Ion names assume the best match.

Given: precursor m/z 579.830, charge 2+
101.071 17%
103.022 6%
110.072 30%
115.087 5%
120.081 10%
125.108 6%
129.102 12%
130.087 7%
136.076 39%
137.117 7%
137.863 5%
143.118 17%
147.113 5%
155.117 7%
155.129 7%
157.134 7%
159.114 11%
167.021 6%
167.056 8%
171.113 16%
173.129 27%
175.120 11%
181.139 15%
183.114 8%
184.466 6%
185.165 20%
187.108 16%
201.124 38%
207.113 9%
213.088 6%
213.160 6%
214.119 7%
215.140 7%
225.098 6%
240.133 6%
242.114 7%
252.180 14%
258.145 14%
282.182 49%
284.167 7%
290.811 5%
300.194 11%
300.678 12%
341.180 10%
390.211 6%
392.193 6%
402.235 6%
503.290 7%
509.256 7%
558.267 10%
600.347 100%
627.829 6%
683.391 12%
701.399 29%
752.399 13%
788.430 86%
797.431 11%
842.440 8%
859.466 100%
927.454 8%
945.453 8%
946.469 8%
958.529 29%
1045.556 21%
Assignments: y1 (175.120), y3 (390.211), y4 (503.290), y5 (600.347), y5 2+ (300.678), y6 (701.399), y7 (788.430), y8 (859.466), y9 (958.529), y10 (1045.556), b2 (201.124), b3 (300.194), y6-H2O (683.391), y8-NH3 (842.440), b2-H2O (183.114), b3-H2O (282.182), a2 (173.129), internal-VA-CO (143.118), internal-SV-CO (159.114), internal-VA (171.113), internal-SV (187.108), internal-SVA-H2O (240.133), internal-SVA (258.145), imm Q (101.071)
Plausible peptides:
* LSVASTPISQR, 0.99
Mods: none; Elemental formula: C49H87N15O17; Theoretical neutral mass: 1157.6404 Da; Bond coverage: 9 of 10; Protein: Nucleolar and spindle-associated protein 1 (NUSAP1, Q9BXS6); Measured neutral mass: 1157.645 Da; Stretches of unproven order: S9-Q10

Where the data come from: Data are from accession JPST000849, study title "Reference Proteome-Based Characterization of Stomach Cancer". Organism of origin: Homo sapiens. The sample: strain: SNU-16; material: cells; health: stomach cancer; fraction: fraction 6. Enzymatic digestion was performed using trypsin. The instrument in this experiment was Q Exactive; ions were fragmented by HCD.